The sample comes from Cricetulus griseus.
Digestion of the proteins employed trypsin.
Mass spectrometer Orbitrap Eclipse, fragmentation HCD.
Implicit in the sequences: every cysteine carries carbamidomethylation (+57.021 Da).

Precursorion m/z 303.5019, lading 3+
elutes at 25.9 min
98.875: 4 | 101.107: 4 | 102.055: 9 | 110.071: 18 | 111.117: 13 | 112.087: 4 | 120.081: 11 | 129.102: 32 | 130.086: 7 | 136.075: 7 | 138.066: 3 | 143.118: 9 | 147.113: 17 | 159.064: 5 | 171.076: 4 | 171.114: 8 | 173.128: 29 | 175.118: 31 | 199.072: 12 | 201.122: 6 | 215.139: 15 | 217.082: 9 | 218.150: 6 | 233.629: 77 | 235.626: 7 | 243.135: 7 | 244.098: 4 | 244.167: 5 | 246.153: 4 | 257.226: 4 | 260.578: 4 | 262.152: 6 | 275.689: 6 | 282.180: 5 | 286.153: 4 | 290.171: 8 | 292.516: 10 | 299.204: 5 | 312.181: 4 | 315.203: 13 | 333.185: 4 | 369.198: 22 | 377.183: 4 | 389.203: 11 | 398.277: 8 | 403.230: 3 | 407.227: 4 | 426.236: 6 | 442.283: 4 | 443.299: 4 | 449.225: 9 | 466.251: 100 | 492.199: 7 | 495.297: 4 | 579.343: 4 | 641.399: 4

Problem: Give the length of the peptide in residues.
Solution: Number of residues: 8.

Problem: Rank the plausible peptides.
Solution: IESLPGHR
How sure: 0.99

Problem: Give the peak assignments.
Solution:
102.06: imm(E)
110.07: imm(H)
112.09: imm(R-NH3)
173.13: internal SL-CO
175.12: y1
199.07: internal ES-H2O
201.12: internal SL
215.14: a2
217.08: internal ES
233.63: y4^2+
243.14: b2
290.17: y5^2+
312.18: y2
369.20: y3
389.20: y7-H2O^2+
449.23: y4-NH3
466.25: y4
579.34: y5